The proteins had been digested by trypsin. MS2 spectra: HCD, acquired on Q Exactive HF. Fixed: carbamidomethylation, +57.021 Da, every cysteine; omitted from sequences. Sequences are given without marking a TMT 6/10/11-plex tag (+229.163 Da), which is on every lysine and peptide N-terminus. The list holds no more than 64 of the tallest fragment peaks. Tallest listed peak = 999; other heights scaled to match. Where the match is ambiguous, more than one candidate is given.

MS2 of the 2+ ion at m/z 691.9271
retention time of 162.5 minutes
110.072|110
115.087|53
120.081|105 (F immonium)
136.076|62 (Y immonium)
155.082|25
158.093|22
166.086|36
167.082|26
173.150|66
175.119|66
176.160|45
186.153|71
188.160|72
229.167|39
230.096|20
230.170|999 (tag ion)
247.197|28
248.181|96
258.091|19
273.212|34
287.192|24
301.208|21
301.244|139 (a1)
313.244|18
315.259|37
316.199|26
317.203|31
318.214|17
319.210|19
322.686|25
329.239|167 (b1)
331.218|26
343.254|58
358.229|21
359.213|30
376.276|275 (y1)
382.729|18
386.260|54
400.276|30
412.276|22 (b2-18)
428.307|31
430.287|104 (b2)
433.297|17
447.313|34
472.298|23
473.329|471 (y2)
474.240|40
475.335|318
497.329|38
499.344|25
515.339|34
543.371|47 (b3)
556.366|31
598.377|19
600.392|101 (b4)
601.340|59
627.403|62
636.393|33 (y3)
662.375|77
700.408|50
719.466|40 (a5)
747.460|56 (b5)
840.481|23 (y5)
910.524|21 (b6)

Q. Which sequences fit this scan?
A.
* VTLGFYPK [confident]

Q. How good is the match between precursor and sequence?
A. Error +1.5 ppm vs. calculated m/z 691.9260.

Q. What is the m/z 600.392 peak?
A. m/z 600.392 = b4; the first 4 residues (VTLG), charge 1+.

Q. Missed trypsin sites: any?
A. No site was missed.

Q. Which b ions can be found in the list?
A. b1, b2, b3, b4, b5 and b6.